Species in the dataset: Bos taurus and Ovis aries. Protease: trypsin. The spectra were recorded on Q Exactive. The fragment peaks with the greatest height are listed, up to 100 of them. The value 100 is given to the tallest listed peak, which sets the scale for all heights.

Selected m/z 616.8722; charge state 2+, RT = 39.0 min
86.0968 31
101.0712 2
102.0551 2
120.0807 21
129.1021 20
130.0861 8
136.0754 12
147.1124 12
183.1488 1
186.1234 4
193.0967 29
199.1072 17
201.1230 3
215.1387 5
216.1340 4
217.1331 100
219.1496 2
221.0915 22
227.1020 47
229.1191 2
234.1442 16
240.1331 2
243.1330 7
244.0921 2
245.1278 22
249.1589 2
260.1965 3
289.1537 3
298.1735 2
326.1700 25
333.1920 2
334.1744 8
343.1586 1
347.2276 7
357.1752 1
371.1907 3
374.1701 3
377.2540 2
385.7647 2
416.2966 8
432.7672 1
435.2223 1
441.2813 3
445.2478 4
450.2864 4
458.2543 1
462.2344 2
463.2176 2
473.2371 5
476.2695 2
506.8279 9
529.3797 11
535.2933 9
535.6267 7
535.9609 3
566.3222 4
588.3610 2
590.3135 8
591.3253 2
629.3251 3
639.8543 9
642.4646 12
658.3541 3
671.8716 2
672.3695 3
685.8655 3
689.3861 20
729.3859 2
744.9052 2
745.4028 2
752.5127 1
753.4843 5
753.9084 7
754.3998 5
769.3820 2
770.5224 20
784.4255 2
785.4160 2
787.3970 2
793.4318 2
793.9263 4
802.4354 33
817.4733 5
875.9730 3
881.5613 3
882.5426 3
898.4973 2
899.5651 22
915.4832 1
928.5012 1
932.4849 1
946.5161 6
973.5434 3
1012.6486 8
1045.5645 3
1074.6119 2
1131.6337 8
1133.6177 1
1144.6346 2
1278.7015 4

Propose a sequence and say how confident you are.
GYLEQLLRLK
Certainty: almost certain, 99%

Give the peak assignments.
immonium L/I 86.0968, immonium Q 101.0712, immonium E 102.0551, y1-H2O 129.1021, y1-NH3 130.0861, immonium Y 136.0754, y1 147.1124, a2 193.0967, b2 221.0915, y2 260.1965, b3 334.1744, internal LEQ 371.1907, y6-NH3++ 377.2540, y6++ 385.7647, y3 416.2966, a4 435.2223, y7-H2O++ 441.2813, y7++ 450.2864, b4 463.2176, y8++ 506.8279, y4 529.3797, y9++ 588.3610, y5 642.4646, y6 770.5224, y7-H2O 881.5613, y7-NH3 882.5426, y7 899.5651, b8 973.5434, y8 1012.6486

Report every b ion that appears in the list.
b2, b3, b4 and b8.

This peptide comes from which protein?
Alpha-S1-casein (CSN1S1, P02662, Bos taurus), residues 108 to 117; it is shared, with other genes numbering 2.